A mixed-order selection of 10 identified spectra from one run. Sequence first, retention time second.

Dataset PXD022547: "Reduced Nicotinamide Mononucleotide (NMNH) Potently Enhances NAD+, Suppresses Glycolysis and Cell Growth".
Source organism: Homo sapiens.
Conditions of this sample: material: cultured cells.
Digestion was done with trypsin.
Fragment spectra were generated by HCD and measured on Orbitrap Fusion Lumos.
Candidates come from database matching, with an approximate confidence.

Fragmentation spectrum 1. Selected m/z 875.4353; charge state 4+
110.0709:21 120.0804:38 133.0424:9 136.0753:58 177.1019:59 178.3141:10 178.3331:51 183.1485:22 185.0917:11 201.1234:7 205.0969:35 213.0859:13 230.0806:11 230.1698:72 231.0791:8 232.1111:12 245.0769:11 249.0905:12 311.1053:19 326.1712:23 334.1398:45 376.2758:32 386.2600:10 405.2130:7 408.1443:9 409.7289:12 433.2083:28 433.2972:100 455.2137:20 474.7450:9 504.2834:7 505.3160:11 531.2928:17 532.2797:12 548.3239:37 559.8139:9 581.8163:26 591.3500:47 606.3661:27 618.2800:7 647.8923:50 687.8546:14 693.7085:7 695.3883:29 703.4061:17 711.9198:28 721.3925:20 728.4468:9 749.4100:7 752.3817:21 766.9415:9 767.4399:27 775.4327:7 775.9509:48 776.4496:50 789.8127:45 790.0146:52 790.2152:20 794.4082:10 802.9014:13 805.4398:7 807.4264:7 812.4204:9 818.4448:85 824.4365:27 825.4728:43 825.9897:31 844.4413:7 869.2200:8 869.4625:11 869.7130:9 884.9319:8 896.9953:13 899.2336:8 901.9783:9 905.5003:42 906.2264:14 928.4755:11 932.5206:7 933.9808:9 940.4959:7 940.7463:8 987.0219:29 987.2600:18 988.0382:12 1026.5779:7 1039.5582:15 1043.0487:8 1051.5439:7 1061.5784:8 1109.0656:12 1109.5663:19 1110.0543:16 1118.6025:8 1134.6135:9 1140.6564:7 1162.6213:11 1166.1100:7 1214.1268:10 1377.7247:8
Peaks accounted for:
  376.2758 y1
  433.2972 y2
  548.3239 y3
  695.3883 y4
  824.4365 y5
  591.3500 y6^2
  647.8923 y7^2
  711.9198 y8^2
  775.9509 y9^2
  905.5003 y11^2
  1051.5439 y13^2
  1109.0656 y14^2
  1214.1268 y16^2
  205.0969 b2
  334.1398 b3
  433.2083 b4
  532.2797 b5
  531.2928 y3-NH3
  703.4061 y8-NH3^2
  766.9415 y9-H2O^2
  767.4399 y9-NH3^2
  896.9953 y11-NH3^2
  1043.0487 y13-NH3^2
  177.1019 a2
  405.2130 a4
  504.2834 a5
  231.0791 internal M(ox)T-H2O
  245.0769 internal DE
  249.0905 internal M(ox)T
  311.1053 internal YM(ox)
  326.1712 internal PID
  455.2137 internal EPID
  618.2800 internal PIDEY
  728.4468 internal QLK(tmt)E
  120.0804 immonium F
  133.0424 immonium C(cam)
  136.0753 immonium Y
  230.1698 whole tag
  776.4496 y9^2 iso1
  1109.5663 y14^2 iso1
Peptide candidates:
- GFEVVYM(ox)TEPIDEYC(cam)VQQLK(tmt)EFDGK(tmt) (confident, 98%)
Recorded at 85.3 min

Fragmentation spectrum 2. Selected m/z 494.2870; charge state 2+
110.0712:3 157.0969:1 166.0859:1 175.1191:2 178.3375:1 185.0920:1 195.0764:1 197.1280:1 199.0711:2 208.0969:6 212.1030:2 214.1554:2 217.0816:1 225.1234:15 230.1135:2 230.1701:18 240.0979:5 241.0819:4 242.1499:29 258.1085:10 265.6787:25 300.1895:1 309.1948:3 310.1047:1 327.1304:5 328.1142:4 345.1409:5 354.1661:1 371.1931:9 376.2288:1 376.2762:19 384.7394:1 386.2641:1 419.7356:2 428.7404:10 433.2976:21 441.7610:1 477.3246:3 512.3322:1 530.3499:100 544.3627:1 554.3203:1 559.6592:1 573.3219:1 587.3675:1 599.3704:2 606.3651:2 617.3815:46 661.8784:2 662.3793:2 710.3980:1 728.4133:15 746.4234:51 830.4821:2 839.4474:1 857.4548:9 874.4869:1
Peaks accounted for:
  376.2762 y1
  433.2976 y2
  530.3499 y3
  617.3815 y4
  309.1948 y4^2
  746.4234 y5
  874.4869 y6
  242.1499 b2
  371.1931 b3
  599.3704 y4-H2O
  300.1895 y4-H2O^2
  728.4133 y5-H2O
  857.4548 y6-NH3
  428.7404 y6-H2O^2
  225.1234 b2-NH3
  354.1661 b3-NH3
  214.1554 a2
  157.0969 internal SP-CO
  185.0920 internal SP
  199.0711 internal ES-H2O
  217.0816 internal ES
  230.1135 internal QE-CO
  240.0979 internal QE-H2O
  258.1085 internal QE
  327.1304 internal QES-H2O
  345.1409 internal QES
  230.1701 whole tag
Peptide candidates:
- IQESPGK(tmt) (confident, 99%)
Recorded at 19.2 min

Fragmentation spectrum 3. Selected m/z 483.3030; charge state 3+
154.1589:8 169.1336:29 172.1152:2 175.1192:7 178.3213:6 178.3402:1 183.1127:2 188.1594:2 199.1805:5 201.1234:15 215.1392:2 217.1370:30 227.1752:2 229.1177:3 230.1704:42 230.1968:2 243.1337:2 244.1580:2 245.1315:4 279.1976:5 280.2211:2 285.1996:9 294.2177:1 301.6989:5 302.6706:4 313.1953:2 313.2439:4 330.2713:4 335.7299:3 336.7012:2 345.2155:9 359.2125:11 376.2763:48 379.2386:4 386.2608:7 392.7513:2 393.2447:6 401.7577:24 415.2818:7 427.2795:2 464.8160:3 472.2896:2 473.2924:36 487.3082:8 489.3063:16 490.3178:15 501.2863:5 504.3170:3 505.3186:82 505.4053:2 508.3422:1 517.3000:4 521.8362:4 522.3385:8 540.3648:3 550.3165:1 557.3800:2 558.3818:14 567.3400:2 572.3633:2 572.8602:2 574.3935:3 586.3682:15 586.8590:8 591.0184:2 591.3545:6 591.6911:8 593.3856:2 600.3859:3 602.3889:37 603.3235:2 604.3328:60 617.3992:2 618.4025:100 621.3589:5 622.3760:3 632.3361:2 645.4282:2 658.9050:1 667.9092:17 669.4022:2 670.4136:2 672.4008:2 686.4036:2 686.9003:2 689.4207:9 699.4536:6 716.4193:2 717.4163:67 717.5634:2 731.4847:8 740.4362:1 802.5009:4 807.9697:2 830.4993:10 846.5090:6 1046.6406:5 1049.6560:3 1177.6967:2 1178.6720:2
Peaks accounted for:
  376.2763 y1
  505.3186 y2
  618.4025 y3
  731.4847 y4
  846.5090 y5
  667.9092 y7^2
  245.1315 b2
  602.3889 b3
  301.6989 b3^2
  717.4163 b4
  359.2125 b4^2
  830.4993 b5
  487.3082 y2-H2O
  244.1580 y2-H2O^2
  600.3859 y3-H2O
  593.3856 y6-H2O^2
  658.9050 y7-H2O^2
  217.1370 a2
  574.3935 a3
  689.4207 a4
  802.5009 a5
  199.1805 internal IL-CO
  201.1234 internal DI-CO
  215.1392 internal LE-CO
  227.1752 internal IL
  229.1177 internal DI
  243.1337 internal LE
  473.2924 internal K(tmt)D
  489.3063 internal MK(tmt)
  604.3328 internal MK(tmt)D
  230.1704 whole tag
Peptide candidates:
- IMK(tmt)DILEK(tmt) (confident, 99%)
Recorded at 44.7 min

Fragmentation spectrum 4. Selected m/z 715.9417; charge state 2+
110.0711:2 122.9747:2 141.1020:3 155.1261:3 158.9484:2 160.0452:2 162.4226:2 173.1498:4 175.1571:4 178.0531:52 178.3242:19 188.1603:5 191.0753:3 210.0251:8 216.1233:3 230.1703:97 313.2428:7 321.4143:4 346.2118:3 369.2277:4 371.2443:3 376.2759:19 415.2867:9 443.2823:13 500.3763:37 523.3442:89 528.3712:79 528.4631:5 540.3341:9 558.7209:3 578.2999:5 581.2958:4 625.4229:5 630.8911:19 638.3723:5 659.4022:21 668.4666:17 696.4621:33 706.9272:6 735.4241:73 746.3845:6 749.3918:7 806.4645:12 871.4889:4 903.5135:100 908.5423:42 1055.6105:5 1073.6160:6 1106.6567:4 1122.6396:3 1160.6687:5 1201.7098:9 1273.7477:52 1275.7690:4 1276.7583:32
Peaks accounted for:
  376.2759 y1
  523.3442 y2
  638.3723 y3
  735.4241 y4
  806.4645 y5
  903.5135 y6
  630.8911 y7^2
  659.4022 y8^2
  528.3712 b3
  625.4229 b4
  696.4621 b5
  908.5423 b7
  1055.6105 b8
  500.3763 a3
  668.4666 a5
  415.2867 internal GK(tmt)
  230.1703 whole tag
Peptide candidates:
- IGK(tmt)PAPDFK(tmt) (confident, 99%)
Recorded at 35.6 min

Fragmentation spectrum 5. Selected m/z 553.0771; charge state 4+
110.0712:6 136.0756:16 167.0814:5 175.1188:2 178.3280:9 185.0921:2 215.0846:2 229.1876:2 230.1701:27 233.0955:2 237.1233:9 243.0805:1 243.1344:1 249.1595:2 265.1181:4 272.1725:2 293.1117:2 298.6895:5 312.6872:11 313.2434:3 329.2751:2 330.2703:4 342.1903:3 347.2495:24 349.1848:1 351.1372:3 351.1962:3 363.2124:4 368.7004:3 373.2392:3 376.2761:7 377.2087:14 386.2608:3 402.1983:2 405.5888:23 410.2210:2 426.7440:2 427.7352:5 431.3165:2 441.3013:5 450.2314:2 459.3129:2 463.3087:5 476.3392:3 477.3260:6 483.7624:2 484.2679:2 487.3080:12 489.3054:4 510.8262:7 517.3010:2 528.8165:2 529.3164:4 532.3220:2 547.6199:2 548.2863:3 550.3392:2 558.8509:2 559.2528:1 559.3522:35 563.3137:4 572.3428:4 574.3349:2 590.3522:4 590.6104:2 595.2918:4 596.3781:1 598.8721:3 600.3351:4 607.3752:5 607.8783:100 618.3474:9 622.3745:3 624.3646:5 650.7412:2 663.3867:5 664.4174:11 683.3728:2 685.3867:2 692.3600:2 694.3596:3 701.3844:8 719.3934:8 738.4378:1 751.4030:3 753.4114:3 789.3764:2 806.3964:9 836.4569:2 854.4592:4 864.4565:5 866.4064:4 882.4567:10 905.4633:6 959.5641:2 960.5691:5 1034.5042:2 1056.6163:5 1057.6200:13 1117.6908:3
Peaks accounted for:
  376.2761 y1
  477.3260 y2
  663.3867 y4
  510.8262 y5^2
  1117.6908 y6
  559.3522 y6^2
  373.2392 y6^3
  607.8783 y7^2
  405.5888 y7^3
  664.4174 y8^2
  618.3474 b3
  719.3934 b4
  882.4567 b5
  459.3129 y2-H2O
  550.3392 y6-H2O^2
  598.8721 y7-H2O^2
  243.0805 b2-H2O
  600.3351 b3-H2O
  701.3844 b4-H2O
  351.1962 b4-H2O^2
  864.4565 b5-H2O
  233.0955 a2
  590.3522 a3
  854.4592 a5
  237.1233 internal TY-CO
  265.1181 internal TY
  489.3054 internal MK(tmt)
  622.3745 internal K(tmt)TY
  738.4378 internal PPK(tmt)GE
  753.4114 internal MK(tmt)TY
  136.0756 immonium Y
  230.1701 whole tag
Peptide candidates:
- EMK(tmt)TYIPPK(tmt)GETK(tmt) (confident, 99%)
Recorded at 35.7 min

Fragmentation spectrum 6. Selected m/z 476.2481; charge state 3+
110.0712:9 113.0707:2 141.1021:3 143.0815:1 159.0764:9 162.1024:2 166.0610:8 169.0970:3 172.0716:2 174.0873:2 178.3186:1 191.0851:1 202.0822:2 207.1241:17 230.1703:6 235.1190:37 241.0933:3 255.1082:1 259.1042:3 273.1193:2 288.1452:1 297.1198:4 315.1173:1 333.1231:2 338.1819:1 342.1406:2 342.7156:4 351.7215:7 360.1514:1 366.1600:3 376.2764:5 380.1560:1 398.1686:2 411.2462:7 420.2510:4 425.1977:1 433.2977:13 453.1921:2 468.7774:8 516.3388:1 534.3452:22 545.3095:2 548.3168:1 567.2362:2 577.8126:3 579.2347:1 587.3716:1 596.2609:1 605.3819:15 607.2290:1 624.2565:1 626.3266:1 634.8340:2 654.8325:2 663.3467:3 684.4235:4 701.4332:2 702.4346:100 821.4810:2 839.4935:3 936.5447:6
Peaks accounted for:
  376.2764 y1
  433.2977 y2
  534.3452 y3
  605.3819 y4
  702.4346 y5
  351.7215 y5^2
  839.4935 y6
  420.2510 y6^2
  936.5447 y7
  468.7774 y7^2
  577.8126 y9^2
  634.8340 y10^2
  663.3467 y11^2
  159.0764 b2
  273.1193 b3
  360.1514 b4
  516.3388 y3-H2O
  587.3716 y4-H2O
  684.4235 y5-H2O
  342.7156 y5-H2O^2
  821.4810 y6-H2O
  411.2462 y6-H2O^2
  626.3266 y10-NH3^2
  654.8325 y11-NH3^2
  255.1082 b3-H2O
  342.1406 b4-H2O
  141.1021 internal PA-CO
  169.0970 internal PA
  172.0716 internal GN
  174.0873 internal NS-CO
  202.0822 internal NS
  207.1241 internal PH-CO
  235.1190 internal PH
  241.0933 internal GNS-H2O
  259.1042 internal GNS
  333.1231 internal NSM
  366.1600 internal MPH
  453.1921 internal SMPH
  110.0712 immonium H
  230.1703 whole tag
Peptide candidates:
- TGNSMPHPATGK(tmt) (confident, 99%)
Recorded at 21.3 min

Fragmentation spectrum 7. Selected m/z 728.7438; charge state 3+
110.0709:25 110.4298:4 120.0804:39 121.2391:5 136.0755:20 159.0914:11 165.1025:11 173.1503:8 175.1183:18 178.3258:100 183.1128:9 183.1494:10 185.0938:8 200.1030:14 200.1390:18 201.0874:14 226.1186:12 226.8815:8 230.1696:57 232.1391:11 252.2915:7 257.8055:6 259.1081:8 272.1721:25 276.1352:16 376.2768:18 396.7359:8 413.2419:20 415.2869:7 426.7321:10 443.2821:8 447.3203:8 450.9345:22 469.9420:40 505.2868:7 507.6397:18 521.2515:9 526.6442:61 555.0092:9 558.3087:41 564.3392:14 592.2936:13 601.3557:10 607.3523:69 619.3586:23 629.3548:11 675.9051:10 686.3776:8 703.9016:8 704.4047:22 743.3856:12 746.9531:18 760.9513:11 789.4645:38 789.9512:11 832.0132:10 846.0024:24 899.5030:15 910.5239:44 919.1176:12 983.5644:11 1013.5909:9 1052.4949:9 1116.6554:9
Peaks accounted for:
  443.2821 b2
  558.3087 b3
  629.3548 b4
  686.3776 b5
  743.3856 b6
  619.3586 b8^2
  675.9051 b9^2
  704.4047 b10^2
  760.9513 b11^2
  789.4645 b12^2
  846.0024 b13^2
  910.5239 b14^2
  200.1030 y2-H2O
  201.0874 y2-NH3
  415.2869 a2
  601.3557 a4
  413.2419 internal LGLE
  110.0709 immonium H
  120.0804 immonium F
  230.1696 whole tag
Peptide candidates:
- (tmt)-NVN(deam)AGGHK(tmt)LGLGLEFQA (confident, 98%)
Recorded at 66.4 min

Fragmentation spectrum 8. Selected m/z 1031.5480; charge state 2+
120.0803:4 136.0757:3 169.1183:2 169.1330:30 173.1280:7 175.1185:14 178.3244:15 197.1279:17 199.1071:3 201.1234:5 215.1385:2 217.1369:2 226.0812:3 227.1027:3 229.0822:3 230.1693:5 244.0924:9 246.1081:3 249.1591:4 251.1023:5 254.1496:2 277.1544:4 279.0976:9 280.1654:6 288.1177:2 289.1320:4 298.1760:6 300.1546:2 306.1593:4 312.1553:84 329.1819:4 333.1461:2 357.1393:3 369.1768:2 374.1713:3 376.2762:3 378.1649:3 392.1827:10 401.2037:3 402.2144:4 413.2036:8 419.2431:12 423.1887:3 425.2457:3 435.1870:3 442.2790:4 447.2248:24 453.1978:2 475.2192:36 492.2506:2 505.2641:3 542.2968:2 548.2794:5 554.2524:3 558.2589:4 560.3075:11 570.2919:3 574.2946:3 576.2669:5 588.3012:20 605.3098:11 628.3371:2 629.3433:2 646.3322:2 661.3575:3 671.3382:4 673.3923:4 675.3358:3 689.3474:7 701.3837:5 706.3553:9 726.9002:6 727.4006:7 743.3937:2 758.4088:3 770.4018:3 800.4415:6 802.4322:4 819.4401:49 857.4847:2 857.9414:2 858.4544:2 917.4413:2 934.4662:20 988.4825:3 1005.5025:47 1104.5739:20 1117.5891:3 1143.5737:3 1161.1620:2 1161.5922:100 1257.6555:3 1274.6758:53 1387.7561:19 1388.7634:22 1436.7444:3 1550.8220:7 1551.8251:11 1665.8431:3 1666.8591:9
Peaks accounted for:
  175.1185 y1
  306.1593 y2
  419.2431 y3
  605.3098 y5
  706.3553 y6
  819.4401 y7
  934.4662 y8
  1005.5025 y9
  1104.5739 y10
  1161.5922 y11
  1274.6758 y12
  1387.7561 y13
  1550.8220 y14
  1665.8431 y15
  201.1234 b2
  298.1760 b3
  675.3358 b6
  289.1320 y2-NH3
  402.2144 y3-NH3
  917.4413 y8-NH3
  988.4825 y9-NH3
  1143.5737 y11-H2O
  1257.6555 y12-NH3
  280.1654 b3-H2O
  770.4018 b7-H2O
  173.1280 a2
  169.1330 internal PV-CO
  197.1279 internal PV
  199.1071 internal TP
  215.1385 internal LT
  249.1591 internal YL-CO
  251.1023 internal DY-CO
  277.1544 internal YL
  279.0976 internal DY
  288.1177 internal TGE
  300.1546 internal ADL
  312.1553 internal PVD
  374.1713 internal ELM
  378.1649 internal VDY
  392.1827 internal DYL
  401.2037 internal ADLT
  413.2036 internal TPVD
  475.2192 internal PVDY
  505.2641 internal DYLL
  588.3012 internal PVDYL
  701.3837 internal PVDYLL
  136.0757 immonium Y
  1388.7634 y13 iso1
  1551.8251 y14 iso1
Peptide candidates:
- VTPVDYLLGVADLTGELMR (confident, 99%)
Recorded at 108.9 min

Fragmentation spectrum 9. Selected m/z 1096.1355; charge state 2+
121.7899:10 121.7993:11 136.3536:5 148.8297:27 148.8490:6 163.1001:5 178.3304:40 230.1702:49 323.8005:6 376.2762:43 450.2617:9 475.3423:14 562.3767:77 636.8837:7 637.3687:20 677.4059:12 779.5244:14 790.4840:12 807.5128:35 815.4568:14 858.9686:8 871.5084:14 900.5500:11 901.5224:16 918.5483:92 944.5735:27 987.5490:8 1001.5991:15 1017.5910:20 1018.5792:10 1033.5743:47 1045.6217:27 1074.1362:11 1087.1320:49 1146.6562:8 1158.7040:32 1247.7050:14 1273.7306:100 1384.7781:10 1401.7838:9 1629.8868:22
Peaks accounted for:
  376.2762 y1
  475.3423 y2
  562.3767 y3
  677.4059 y4
  790.4840 y5
  918.5483 y6
  1033.5743 y7
  1146.6562 y8
  1247.7050 y9
  1384.7781 y10
  871.5084 y11^2
  807.5128 b3
  944.5735 b4
  1045.6217 b5
  1158.7040 b6
  1273.7306 b7
  637.3687 b7^2
  1401.7838 b8
  1629.8868 b10
  815.4568 b10^2
  858.9686 b11^2
  901.5224 y6-NH3
  779.5244 a3
  1087.1320 precursor-H2O^2
  230.1702 whole tag
Peptide candidates:
- (tmt)-GYK(tmt)HTLN(deam)QIDSVK(tmt) (confident, 99%)
Recorded at 39.0 min

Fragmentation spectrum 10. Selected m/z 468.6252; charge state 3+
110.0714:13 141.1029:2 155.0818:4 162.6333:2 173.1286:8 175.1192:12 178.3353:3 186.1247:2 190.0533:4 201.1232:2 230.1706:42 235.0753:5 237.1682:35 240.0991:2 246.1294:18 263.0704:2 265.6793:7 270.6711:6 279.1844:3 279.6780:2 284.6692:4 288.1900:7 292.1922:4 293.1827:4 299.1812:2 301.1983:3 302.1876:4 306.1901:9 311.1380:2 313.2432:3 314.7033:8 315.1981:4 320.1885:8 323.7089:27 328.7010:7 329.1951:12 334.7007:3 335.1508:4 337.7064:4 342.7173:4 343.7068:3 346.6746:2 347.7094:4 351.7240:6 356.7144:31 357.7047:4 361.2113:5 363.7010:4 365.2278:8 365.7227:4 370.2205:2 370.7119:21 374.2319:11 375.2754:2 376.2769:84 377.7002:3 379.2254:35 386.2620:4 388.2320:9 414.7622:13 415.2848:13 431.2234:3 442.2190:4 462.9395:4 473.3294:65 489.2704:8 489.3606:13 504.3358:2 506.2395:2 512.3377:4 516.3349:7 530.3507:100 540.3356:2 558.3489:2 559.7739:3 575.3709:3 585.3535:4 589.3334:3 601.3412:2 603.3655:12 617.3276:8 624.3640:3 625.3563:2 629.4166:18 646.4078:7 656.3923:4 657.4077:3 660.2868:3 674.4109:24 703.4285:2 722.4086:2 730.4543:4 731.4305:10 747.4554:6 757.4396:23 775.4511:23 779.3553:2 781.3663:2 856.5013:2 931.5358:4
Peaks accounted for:
  376.2769 y1
  473.3294 y2
  237.1682 y2^2
  301.1983 y3^2
  775.4511 y5
  388.2320 y5^2
  415.2848 b2
  516.3349 b3
  629.4166 b4
  931.5358 b7
  757.4396 y5-H2O
  379.2254 y5-H2O^2
  230.1706 whole tag
Peptide candidates:
- GK(tmt)TLSSQPK(tmt) (confident, 98%)
Recorded at 21.9 min